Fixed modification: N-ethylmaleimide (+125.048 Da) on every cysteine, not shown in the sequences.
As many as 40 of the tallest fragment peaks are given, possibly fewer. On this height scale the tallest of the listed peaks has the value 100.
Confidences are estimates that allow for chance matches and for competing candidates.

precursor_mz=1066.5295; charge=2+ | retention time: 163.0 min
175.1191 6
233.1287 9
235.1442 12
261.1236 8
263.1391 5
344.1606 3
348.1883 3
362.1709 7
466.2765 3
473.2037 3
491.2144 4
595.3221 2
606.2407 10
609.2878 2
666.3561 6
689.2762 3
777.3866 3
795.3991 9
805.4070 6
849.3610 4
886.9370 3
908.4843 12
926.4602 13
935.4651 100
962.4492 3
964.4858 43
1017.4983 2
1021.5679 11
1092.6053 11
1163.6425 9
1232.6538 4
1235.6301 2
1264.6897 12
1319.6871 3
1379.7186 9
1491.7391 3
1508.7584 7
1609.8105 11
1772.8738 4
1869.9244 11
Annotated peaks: y1 = 175.1191, y3 = 466.2765, y4 = 595.3221, y5 = 666.3561, y6 = 795.3991, y7 = 908.4843, y8 = 1021.5679, y9 = 1092.6053, y10 = 1163.6425, y11 = 1264.6897, y12 = 1379.7186, y13 = 1508.7584, y14 = 1609.8105, y14 2+ = 805.4070, y15 = 1772.8738, y15 2+ = 886.9370, y16 = 1869.9244, y16 2+ = 935.4651, b2 = 263.1391, y6-H2O = 777.3866, y13-NH3 = 1491.7391, y16-H2O 2+ = 926.4602, a2 = 235.1442, internal-PY-CO = 233.1287, internal-PY = 261.1236, internal-PYT-H2O = 344.1606, internal-PYT = 362.1709, internal-PYTE = 491.2144, internal-PYTED = 606.2407
Putative peptide: YVPYTEDTAALLEAEYKR
Conf.: very strong
Elemental formula: C97H146N22O32
Theoretical neutral mass: 2131.0474 Da
Error: -1.4 ppm
Explained intensity: 81%
Backbone bonds with an ion: 15 of 17
Protein match: LD21067p (PAPLA1, Q9VLS7)
Taxon: Drosophila melanogaster
Order not shown by the fragments: Y1-V2, Y16-K17

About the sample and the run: Species: Drosophila melanogaster. Sample details: strain: S2R+; material: cells; genotype: control knockdown (lacZ dsRNA). Proteolysis was carried out with trypsin. Spectra were acquired by HCD fragmentation; the instrument was Q Exactive Plus.